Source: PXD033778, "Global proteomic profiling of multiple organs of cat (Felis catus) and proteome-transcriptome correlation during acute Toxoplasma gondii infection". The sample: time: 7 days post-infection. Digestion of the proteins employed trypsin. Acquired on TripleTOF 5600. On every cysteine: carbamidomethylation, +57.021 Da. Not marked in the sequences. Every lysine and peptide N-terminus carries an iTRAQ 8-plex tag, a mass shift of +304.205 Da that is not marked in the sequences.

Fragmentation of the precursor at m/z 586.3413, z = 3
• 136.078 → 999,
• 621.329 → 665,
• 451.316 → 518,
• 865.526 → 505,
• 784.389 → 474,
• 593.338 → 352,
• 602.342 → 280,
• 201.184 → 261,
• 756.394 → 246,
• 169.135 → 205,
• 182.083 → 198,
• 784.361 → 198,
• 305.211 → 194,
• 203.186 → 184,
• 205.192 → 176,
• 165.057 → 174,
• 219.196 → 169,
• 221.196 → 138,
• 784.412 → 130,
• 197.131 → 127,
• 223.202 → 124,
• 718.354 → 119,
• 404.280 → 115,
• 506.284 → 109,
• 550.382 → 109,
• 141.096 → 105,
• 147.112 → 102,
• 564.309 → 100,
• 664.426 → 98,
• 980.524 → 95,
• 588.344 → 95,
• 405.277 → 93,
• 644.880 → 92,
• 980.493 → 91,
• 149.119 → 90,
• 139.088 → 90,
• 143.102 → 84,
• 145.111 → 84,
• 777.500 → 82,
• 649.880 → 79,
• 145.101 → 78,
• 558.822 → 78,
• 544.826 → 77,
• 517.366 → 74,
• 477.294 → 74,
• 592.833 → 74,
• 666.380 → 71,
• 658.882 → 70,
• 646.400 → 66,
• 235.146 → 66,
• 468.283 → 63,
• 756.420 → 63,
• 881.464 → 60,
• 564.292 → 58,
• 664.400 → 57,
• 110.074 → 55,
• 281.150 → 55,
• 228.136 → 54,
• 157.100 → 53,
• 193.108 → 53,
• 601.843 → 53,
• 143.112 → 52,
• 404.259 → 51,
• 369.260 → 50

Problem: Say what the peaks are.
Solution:
451.316  y1 +K
550.382  y2 +V
664.426  y3 +N
777.500  y4 +L
564.309  b2 +QM
621.329  b3 +G
784.389  b4 +Y
980.524  b6 +PV
405.277  a1
593.338  a3
756.394  a4
136.078  imm. Y
305.211  whole tag

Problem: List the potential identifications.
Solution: QMGYPVLNVK (confidence 99%)

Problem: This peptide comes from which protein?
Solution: Aminopeptidase (ENPEP, A0ABI7YXB6), residues 536 to 545.

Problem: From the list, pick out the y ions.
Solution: y1, y2, y3 and y4.

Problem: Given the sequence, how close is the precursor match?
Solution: Calculation gives m/z 586.3462, hence an error of -8.3 ppm.